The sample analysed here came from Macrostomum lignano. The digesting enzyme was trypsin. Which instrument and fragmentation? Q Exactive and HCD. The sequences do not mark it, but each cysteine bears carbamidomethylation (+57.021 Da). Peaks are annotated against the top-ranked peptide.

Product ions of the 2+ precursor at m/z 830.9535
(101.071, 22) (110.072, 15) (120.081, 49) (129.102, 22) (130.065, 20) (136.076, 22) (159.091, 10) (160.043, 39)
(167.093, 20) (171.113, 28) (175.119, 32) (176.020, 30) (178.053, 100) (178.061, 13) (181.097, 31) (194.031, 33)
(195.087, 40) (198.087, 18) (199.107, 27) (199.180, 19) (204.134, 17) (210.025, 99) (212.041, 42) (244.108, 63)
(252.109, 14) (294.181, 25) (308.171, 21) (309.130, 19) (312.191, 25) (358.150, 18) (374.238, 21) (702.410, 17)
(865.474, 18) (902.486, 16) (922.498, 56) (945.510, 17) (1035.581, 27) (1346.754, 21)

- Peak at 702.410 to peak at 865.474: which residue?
  Peak-to-peak difference 163.064; matches tyrosine (Y), residue mass 163.063.

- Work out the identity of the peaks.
  204.134 = y2 +GK, 374.238 = y4 +GL, 702.410 = y7 +SLQ, 865.474 = y8 +Y, 922.498 = y9 +G, 1035.581 = y10 +I, 1346.754 = y13 +PTL, 244.108 = b2 +GW, 129.102 = y1-H2O, 294.181 = int. PTL-H2O, 312.191 = int. PTL, 101.071 = imm. Q, 136.076 = imm. Y, 159.091 = imm. W

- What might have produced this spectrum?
  GWAPTLIGYSLQGLGK
Probability correct: 99%

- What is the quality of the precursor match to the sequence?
  From the calculated m/z, 830.9565, an error of -3.6 ppm follows.

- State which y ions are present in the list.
  y2, y4, y7, y8, y9, y10 and y13.